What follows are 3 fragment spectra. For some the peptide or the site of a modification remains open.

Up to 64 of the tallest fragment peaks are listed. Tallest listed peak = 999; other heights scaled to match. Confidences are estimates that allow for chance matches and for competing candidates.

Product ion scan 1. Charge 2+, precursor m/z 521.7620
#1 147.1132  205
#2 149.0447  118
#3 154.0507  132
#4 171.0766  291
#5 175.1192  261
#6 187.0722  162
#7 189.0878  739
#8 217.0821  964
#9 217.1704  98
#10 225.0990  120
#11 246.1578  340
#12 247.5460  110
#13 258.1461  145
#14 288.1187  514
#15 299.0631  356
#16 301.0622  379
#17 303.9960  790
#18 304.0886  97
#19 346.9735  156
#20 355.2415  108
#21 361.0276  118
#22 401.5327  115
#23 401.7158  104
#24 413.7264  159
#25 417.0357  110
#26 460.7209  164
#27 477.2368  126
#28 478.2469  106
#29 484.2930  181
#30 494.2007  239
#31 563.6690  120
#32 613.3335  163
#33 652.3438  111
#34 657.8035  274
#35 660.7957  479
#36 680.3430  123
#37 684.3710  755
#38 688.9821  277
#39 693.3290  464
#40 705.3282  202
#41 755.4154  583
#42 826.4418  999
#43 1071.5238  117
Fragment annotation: 147.11 -> y1 +K; 484.29 -> y4 +SHL; 613.33 -> y5 +E; 684.37 -> y6 +A; 755.42 -> y7 +A; 826.44 -> y8 +A; 413.73 -> y8^2+; 478.25 -> y9^2+ +E; 217.08 -> b2 +SE; 288.12 -> b3 +A; 189.09 -> a2; 225.10 -> internal-SH
Best match: SEAAAESHLK, confident
Explained intensity: 45%
Bonds covered: 7 of 9
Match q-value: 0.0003
Taxon: Bos taurus
Measured neutral mass: 1041.509 Da

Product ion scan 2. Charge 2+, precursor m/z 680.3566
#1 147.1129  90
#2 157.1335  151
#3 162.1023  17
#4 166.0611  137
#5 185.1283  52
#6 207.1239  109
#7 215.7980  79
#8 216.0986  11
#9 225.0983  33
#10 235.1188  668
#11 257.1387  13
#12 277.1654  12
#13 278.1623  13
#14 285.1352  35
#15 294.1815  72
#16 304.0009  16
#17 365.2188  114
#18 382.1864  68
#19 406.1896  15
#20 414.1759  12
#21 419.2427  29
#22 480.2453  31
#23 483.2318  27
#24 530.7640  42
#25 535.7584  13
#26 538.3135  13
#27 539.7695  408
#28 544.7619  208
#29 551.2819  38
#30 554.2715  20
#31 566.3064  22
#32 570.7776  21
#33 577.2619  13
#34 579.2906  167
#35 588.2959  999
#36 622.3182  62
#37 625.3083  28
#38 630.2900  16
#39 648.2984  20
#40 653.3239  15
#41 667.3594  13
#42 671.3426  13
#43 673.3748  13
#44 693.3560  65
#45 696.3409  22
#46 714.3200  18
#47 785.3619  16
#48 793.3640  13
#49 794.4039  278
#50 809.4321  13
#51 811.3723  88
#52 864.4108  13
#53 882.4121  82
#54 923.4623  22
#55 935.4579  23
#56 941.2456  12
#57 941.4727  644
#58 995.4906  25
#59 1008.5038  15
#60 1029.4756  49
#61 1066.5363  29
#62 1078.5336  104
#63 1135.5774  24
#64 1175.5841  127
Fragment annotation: 147.11 -> y1 +K; 294.18 -> y2 +F; 365.22 -> y3 +A; 480.25 -> y4 +D; 551.28 -> y5 +A; 622.32 -> y6 +A; 693.36 -> y7 +A; 794.40 -> y8 +T; 941.47 -> y9 +F; 1078.53 -> y10 +H; 539.77 -> y10^2+; 1175.58 -> y11 +P; 588.30 -> y11^2+; 185.13 -> b2 +AI; 419.24 -> b4 +PH; 566.31 -> b5 +F; 667.36 -> b6 +T; 809.43 -> b8 +AA; 995.49 -> b10 +AD; 1066.54 -> b11 +A; 923.46 -> y9-H2O; 530.76 -> y10-H2O^2+; 579.29 -> y11-H2O^2+; 157.13 -> a2; 538.31 -> a5; 207.12 -> internal-PH-CO; 235.12 -> internal-PH; 257.14 -> internal-HF-CO; 285.14 -> internal-HF; 382.19 -> internal-PHF; 483.23 -> internal-PHFT; 554.27 -> internal-PHFTA; 625.31 -> internal-PHFTAA
Best match: AIPHFTAAADAFK, confident
Explained intensity: 81%
Bonds covered: 11 of 12
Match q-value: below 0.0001
Taxon: Bos taurus
Measured neutral mass: 1358.699 Da

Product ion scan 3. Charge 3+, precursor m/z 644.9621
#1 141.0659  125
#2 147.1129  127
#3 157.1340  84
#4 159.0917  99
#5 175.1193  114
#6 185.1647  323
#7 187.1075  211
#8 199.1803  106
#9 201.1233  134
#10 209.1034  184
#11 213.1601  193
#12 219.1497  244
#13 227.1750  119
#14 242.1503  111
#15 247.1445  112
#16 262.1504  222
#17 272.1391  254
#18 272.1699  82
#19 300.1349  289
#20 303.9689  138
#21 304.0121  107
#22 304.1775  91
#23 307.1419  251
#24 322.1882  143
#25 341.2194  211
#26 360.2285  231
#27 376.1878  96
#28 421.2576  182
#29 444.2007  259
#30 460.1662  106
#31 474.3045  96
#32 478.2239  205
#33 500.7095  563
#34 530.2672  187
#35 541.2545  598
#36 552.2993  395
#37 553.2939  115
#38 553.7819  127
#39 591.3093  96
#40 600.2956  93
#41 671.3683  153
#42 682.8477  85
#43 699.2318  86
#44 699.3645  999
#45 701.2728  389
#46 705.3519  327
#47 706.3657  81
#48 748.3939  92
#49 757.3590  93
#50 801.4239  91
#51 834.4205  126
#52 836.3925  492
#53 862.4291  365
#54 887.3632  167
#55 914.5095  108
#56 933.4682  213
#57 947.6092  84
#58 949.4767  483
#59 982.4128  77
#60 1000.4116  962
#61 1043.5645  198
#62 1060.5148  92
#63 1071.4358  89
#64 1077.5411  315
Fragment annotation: 147.11 -> y1 +K; 307.14 -> y2 +C[Carbamidomethyl]; 444.20 -> y3 +H; 541.25 -> y4 +P; 887.36 -> y6 +WC[Carbamidomethyl]; 1000.41 -> y7 +P[Oxidation]; 500.71 -> y7^2+; 1071.44 -> y8 +A; 209.10 -> b2 +HA; 322.19 -> b3 +L; 421.26 -> b4 +V; 552.30 -> b5 +M; 699.36 -> b6 +F; 862.43 -> b7 +Y; 933.47 -> b8 +A; 304.18 -> b3-H2O; 671.37 -> a6; 185.16 -> internal-LV-CO; 213.16 -> internal-LV; 272.14 -> internal-P[Oxidation]W-CO; 300.13 -> internal-P[Oxidation]W; 460.17 -> internal-P[Oxidation]WC[Carbamidomethyl]; 159.09 -> imm W
Best match: HALVMFYAP[Oxidation]WC[Carbamidomethyl]PHC[Carbamidomethyl]K, leaning; else HALVMFYAPW[Oxidation]C[Carbamidomethyl]PHC[Carbamidomethyl]K, doubtful
The fragments leave the site open.
Taxon: Bos taurus
Measured neutral mass: 1931.864 Da

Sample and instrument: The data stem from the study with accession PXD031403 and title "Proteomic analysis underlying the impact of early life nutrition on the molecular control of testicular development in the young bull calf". This sample is of Bos taurus origin. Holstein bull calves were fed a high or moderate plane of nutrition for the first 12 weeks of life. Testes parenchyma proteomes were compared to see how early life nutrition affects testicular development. Testis tissue homogenized, digested with PreOmics iST kit; label-free DDA on Q Exactive HF-X with M-Class UPLC, C18 column, 85 min gradient. Protease: trypsin. Dissociation method: HCD.